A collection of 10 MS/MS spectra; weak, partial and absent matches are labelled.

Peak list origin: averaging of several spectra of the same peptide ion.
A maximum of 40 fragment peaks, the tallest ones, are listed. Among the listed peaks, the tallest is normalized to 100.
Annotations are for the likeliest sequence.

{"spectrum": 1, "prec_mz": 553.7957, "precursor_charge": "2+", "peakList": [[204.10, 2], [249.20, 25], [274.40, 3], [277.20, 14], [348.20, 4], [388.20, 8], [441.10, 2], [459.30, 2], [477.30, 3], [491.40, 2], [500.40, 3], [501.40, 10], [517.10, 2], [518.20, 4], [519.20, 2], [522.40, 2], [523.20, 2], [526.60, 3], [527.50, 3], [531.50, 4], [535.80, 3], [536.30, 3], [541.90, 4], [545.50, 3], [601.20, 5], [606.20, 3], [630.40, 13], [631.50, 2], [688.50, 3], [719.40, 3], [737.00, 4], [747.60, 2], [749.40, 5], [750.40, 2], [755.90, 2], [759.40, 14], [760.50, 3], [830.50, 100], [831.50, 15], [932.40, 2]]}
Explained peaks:
| m/z | ion |
|---|---|
| 388.20 | y3+ |
| 501.40 | y4+ |
| 630.40 | y5+ |
| 759.40 | y6+ |
| 830.50 | y7+ |
| 277.20 | b2+ |
| 348.20 | b3+ |
| 477.30 | b4+ |
| 606.20 | b5+ |
| 719.40 | b6+ |
| 459.30 | b4-H2O+ |
| 249.20 | a2+ |
| 631.50 | y5+ 13C |
| 760.50 | y6+ 13C |
| 831.50 | y7+ 13C |
Leading candidate: YIAEELNVR [very high, 99%]

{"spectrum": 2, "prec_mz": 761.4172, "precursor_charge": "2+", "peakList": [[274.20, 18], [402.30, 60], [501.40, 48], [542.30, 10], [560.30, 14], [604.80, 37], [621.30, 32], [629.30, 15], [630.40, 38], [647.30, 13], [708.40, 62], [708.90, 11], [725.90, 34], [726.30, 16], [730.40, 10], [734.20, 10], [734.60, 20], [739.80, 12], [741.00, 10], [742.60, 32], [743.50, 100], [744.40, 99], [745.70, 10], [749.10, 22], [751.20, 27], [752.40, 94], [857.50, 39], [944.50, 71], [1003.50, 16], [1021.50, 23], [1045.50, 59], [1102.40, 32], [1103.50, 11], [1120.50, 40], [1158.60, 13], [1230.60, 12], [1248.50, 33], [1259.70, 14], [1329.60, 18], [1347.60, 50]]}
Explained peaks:
| m/z | ion |
|---|---|
| 274.20 | y2+ |
| 402.30 | y3+ |
| 501.40 | y4+ |
| 630.40 | y5+ |
| 744.40 | y6+ |
| 857.50 | y7+ |
| 944.50 | y8+ |
| 1045.50 | y9+ |
| 1158.60 | y10+ |
| 1259.70 | y11+ |
| 1021.50 | b9+ |
| 1120.50 | b10+ |
| 1248.50 | b11+ |
| 1347.60 | b12+ |
| 726.30 | y6-H2O+ |
| 560.30 | b5-H2O+ |
| 647.30 | b6-H2O+ |
| 1003.50 | b9-H2O+ |
| 1230.60 | b11-H2O+ |
| 1329.60 | b12-H2O+ |
| 752.40 | precursor-H2O++ |
Leading candidate: VYTLTSLNEVQVR [very high, 99%]

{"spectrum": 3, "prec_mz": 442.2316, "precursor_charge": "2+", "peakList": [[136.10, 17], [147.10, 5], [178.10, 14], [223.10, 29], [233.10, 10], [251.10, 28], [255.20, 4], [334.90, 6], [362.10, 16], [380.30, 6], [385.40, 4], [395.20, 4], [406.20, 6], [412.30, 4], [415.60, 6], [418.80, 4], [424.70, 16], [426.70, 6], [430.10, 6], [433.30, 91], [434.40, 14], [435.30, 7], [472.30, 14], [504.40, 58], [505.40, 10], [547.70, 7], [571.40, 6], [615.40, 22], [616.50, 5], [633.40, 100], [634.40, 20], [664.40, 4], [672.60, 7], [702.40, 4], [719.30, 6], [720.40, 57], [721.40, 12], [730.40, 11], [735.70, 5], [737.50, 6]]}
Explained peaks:
| m/z | ion |
|---|---|
| 147.10 | y1+ |
| 504.40 | y4+ |
| 633.40 | y5+ |
| 720.40 | y6+ |
| 251.10 | b2+ |
| 380.30 | b3+ |
| 737.50 | b6+ |
| 615.40 | y5-H2O+ |
| 702.40 | y6-H2O+ |
| 233.10 | b2-H2O+ |
| 362.10 | b3-H2O+ |
| 719.30 | b6-H2O+ |
| 223.10 | a2+ |
| 433.30 | precursor-H2O++ |
| 505.40 | y4+ 13C |
| 616.50 | y5-H2O+ 13C |
| 634.40 | y5+ 13C |
| 721.40 | y6+ 13C |
Leading candidate: YSEPFLK [high, 95%]

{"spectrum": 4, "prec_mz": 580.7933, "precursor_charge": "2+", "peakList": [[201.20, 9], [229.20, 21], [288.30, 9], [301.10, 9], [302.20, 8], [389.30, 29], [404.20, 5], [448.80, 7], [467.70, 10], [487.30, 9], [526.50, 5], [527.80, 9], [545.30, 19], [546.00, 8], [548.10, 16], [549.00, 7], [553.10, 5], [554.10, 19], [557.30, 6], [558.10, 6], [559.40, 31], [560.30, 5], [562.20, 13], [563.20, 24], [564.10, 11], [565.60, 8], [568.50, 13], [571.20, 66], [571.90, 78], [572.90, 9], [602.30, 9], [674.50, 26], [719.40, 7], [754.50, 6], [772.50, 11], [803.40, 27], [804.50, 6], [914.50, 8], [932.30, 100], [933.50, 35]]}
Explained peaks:
| m/z | ion |
|---|---|
| 288.30 | y2+ |
| 389.30 | y3+ |
| 559.40 | y5+ |
| 674.50 | y6+ |
| 803.40 | y7+ |
| 229.20 | b2+ |
| 487.30 | b4+ |
| 602.30 | b5+ |
| 772.50 | b7+ |
| 914.50 | y8-H2O+ |
| 754.50 | b7-H2O+ |
| 201.20 | a2+ |
| 571.90 | precursor-H2O++ |
| 560.30 | y5+ 13C |
| 804.50 | y7+ 13C |
Leading candidate: VEEEDGLTLR [very high, 99%]

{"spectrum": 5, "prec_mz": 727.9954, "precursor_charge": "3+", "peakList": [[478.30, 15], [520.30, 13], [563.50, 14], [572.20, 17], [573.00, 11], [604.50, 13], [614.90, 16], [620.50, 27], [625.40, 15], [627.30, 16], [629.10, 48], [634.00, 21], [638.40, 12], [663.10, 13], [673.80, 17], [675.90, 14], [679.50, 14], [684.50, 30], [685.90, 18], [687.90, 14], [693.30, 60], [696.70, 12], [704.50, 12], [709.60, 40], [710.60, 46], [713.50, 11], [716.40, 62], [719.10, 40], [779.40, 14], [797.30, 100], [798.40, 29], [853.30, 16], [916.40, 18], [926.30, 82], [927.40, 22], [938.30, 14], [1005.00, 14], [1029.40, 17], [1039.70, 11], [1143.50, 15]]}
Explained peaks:
| m/z | ion |
|---|---|
| 478.30 | y4+ |
| 797.30 | y7+ |
| 926.30 | y8+ |
| 520.30 | y9++ |
| 634.00 | y11++ |
| 673.80 | y18+++ |
| 716.40 | b6+ |
| 916.40 | b8+ |
| 1029.40 | b9+ |
| 1143.50 | b10+ |
| 572.20 | b10++ |
| 629.10 | b11++ |
| 693.30 | b12++ |
| 853.30 | b15++ |
| 563.50 | b10-H2O++ |
| 684.50 | b12-H2O++ |
| 625.40 | y5+ or y11-NH3++ |
| 779.40 | b14++ or y7-H2O+ |
| 798.40 | y7+ 13C |
| 927.40 | y8+ 13C |
Leading candidate: YSHVDNSILNIEGDM[Oxidation]STDR [high, 90%]

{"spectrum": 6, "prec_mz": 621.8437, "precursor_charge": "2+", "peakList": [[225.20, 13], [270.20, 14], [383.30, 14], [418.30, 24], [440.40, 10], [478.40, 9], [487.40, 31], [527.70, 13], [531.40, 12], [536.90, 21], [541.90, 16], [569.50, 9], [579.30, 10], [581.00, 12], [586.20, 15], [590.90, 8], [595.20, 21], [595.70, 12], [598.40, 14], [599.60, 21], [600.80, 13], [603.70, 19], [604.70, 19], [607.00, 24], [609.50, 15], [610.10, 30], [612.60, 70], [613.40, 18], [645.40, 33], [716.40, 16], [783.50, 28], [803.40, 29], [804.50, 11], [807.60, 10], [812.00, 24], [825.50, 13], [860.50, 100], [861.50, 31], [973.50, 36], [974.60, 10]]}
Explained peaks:
| m/z | ion |
|---|---|
| 418.30 | y3+ |
| 531.40 | y4+ |
| 645.40 | y5+ |
| 716.40 | y6+ |
| 803.40 | y7+ |
| 860.50 | y8+ |
| 973.50 | y9+ |
| 487.40 | y9++ |
| 536.90 | y10++ |
| 270.20 | b3+ |
| 383.30 | b4+ |
| 440.40 | b5+ |
| 598.40 | b7+ |
| 825.50 | b9+ |
| 807.60 | b9-H2O+ |
| 612.60 | precursor-H2O++ |
| 804.50 | y7+ 13C |
| 861.50 | y8+ 13C |
| 974.60 | y9+ 13C |
Leading candidate: VAVIGSANINER [very high, 99%]

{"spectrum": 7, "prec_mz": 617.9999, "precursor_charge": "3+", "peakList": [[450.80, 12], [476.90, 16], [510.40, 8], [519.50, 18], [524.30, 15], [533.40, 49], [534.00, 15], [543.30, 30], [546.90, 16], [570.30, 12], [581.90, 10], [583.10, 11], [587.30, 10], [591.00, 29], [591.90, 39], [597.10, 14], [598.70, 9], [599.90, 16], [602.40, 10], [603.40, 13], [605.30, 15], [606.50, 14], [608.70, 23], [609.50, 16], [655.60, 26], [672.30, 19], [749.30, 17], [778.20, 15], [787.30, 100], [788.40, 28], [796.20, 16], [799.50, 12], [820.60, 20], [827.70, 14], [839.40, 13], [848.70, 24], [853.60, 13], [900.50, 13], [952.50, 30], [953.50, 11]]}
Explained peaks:
| m/z | ion |
|---|---|
| 543.30 | y5+ |
| 672.30 | y6+ |
| 787.30 | y7+ |
| 900.50 | y8+ |
| 450.80 | y8++ |
| 820.60 | y14++ |
| 839.40 | b7+ |
| 952.50 | b8+ |
| 476.90 | b8++ |
| 533.40 | b9++ |
| 591.00 | b10++ |
| 655.60 | b11++ |
| 796.20 | b14++ |
| 853.60 | b15++ |
| 788.40 | y7+ 13C |
| 953.50 | b8+ 13C |
Leading candidate: VIFHQVDLLDEPALDK [very high, 99%]

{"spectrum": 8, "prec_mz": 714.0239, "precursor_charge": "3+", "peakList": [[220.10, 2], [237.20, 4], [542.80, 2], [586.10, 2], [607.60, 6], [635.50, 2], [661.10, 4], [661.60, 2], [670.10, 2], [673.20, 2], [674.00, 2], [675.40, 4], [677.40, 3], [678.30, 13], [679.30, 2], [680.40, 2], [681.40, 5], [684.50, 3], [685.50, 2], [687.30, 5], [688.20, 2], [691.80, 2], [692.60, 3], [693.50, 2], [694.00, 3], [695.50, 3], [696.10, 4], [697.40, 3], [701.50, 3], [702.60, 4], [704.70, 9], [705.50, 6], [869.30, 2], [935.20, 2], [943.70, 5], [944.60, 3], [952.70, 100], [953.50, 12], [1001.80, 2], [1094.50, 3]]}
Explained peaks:
| m/z | ion |
|---|---|
| 952.70 | y16++ |
| 237.20 | b2+ |
Leading candidate: VHPNFLFDSDVQSQHITR [low, 60%]

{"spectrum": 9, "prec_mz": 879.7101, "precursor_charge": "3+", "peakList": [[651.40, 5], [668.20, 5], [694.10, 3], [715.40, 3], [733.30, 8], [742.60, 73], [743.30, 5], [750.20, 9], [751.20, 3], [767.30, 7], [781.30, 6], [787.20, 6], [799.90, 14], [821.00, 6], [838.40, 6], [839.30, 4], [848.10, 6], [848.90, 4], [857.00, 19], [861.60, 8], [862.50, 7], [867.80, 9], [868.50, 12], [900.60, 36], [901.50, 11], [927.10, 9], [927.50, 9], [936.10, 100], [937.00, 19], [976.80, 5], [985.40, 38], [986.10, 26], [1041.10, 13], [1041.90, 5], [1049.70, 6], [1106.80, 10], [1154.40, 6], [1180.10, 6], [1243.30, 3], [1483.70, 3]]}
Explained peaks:
| m/z | ion |
|---|---|
| 1483.70 | y12+ |
| 742.60 | y12++ |
| 799.90 | y13++ |
| 857.00 | y14++ |
| 900.60 | y15++ |
| 936.10 | y16++ |
| 985.40 | y17++ |
| 1049.70 | y18++ |
| 1106.80 | y19++ |
| 1180.10 | y20++ |
| 787.20 | y20+++ |
| 668.20 | b5+ |
| 767.30 | b6+ |
| 838.40 | b7+ |
| 1154.40 | b10+ |
| 733.30 | y12-H2O++ |
| 927.10 | y16-H2O++ |
| 750.20 | b6-NH3+ |
| 751.20 | b6-NH3+ 13C |
| 839.30 | b7+ 13C |
Leading candidate: YDFNQVASNDPC[Carbamidomethyl]EDDHVEVIDR [very high, 99%]

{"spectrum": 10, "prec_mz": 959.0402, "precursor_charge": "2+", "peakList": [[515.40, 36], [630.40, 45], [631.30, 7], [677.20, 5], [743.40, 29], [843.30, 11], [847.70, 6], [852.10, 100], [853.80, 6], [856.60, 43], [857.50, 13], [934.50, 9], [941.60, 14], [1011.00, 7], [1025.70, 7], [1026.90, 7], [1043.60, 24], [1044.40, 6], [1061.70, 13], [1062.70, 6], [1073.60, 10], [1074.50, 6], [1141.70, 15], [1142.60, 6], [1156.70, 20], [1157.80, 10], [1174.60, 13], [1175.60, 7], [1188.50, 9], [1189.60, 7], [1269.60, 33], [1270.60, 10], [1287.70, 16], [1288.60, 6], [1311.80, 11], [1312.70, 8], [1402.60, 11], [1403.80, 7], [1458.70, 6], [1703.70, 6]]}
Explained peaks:
| m/z | ion |
|---|---|
| 515.40 | y5+ |
| 630.40 | y6+ |
| 743.40 | y7+ |
| 856.60 | y8+ |
| 1026.90 | y10+ |
| 1141.70 | y11+ |
| 1311.80 | y13+ |
| 1458.70 | y14+ |
| 852.10 | y16++ |
| 1061.70 | b10+ |
| 1174.60 | b11+ |
| 1287.70 | b12+ |
| 1402.60 | b13+ |
| 843.30 | y16-H2O++ |
| 1043.60 | b10-H2O+ |
| 1156.70 | b11-H2O+ |
| 1269.60 | b12-H2O+ |
| 934.50 | a9+ |
| 631.30 | y6+ 13C |
| 857.50 | y8+ 13C |
| 1044.40 | b10-H2O+ 13C |
| 1062.70 | b10+ 13C |
| 1142.60 | y11+ 13C |
| 1157.80 | b11-H2O+ 13C |
| 1175.60 | b11+ 13C |
| 1270.60 | b12-H2O+ 13C |
| 1288.60 | b12+ 13C |
| 1312.70 | y13+ 13C |
Leading candidate: TLPFFGIDAVIIDPLTGK [very high, 99%]

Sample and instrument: The material is from Schizosaccharomyces pombe. Fragmentation was carried out by CID. Expect fragment mass errors of up to 0.5 m/z.